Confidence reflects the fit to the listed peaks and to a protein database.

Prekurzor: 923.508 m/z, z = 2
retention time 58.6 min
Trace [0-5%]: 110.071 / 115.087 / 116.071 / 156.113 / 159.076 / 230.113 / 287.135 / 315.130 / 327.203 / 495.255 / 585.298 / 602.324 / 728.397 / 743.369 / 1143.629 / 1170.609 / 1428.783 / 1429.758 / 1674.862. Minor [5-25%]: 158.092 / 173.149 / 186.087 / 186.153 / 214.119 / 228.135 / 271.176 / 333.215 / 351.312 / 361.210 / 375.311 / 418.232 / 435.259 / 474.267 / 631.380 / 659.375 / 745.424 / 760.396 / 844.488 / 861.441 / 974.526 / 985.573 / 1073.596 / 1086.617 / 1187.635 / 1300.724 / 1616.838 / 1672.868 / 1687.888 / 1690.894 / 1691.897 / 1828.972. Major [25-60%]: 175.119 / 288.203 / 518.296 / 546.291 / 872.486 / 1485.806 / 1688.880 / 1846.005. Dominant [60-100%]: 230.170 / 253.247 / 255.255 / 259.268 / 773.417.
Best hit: [TMT6plex]-MGQLNVLTGTQGEIR
Probability correct: 0.99
Formula: C75[13C]4H137N22[15N]O25S
Theoretical neutral mass: 1844.9981 Da
Intensity explained: 66%
Precursor neutral mass: 1845.001 Da
Order not shown by the fragments: none
Fragment matches: 230.170 whole tag | 773.417 b5 | 546.291 b3 | 872.486 b6 | 1846.005 prec | 175.119 y1 | 288.203 y2 | 1485.806 y14 | 518.296 a3 | 361.210 b1 | 333.215 a1 | 418.232 b2 | 861.441 y8 | 974.526 y9 | 659.375 b4 | 985.573 b7 | 1187.635 y11 | 1300.724 y12 | 1073.596 y10 | 844.488 a6 | 631.380 a4 | 760.396 y7 | 745.424 a5 | 158.092 y1-NH3 | 271.176 y2-NH3 | 186.087 internal-GQ | 1086.617 b8 | 474.267 y4 | 228.135 internal-LN | 214.119 internal-NV | 1170.609 y11-NH3 | 1143.629 b9 | 327.203 internal-LNV | 585.298 y5-NH3 | 230.113 internal-TQ | 1428.783 y13 | 315.130 internal-QGE | 1429.758 b12 | 602.324 y5 | 159.076 internal-TG | 743.369 y7-NH3 | 287.135 internal-GTQ

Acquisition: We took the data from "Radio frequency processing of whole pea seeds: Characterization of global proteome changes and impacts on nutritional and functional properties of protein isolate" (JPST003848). The origin of the sample is Lathyrus oleraceus subsp. oleraceus. Recorded for this sample: material: seed protein isolate. Protease: trypsin. Instrument used: Q Exactive.